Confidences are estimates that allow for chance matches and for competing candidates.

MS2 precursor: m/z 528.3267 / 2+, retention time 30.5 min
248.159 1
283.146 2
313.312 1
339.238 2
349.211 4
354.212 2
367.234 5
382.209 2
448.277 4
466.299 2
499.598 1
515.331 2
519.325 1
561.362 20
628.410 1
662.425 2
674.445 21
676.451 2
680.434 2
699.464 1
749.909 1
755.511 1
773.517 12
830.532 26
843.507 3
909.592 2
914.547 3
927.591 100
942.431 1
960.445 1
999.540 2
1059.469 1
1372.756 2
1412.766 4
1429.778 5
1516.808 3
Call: GAPGVIIVTTK
Probability correct: 99%
Mods: none; Chemical formula: C48H86N12O14; Intensity explained: 81%; Backbone bonds with an ion: 8 of 10; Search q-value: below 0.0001; Protein: Iron complex outermembrane recepter protein (SAMN05444388_101738, A0A1M5H7Y5); Location: 325-335
What each peak is: y9 at 927.591 | y8 at 830.532 | y6 at 674.445 | y5 at 561.362 | y7 at 773.517 | internal-PGVI at 367.234 | y3 at 349.211 | y4 at 448.277 | b5 at 382.209 | a5 at 354.212 | y9-H2O at 909.592 | precursor-H2O(2+) at 519.325 | y2 at 248.159 | y7-H2O at 755.511

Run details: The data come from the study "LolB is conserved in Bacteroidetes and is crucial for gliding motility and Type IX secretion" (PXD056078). The sample under study is from Flavobacterium johnsoniae. Protease: trypsin. Source instrument: timsTOF Pro.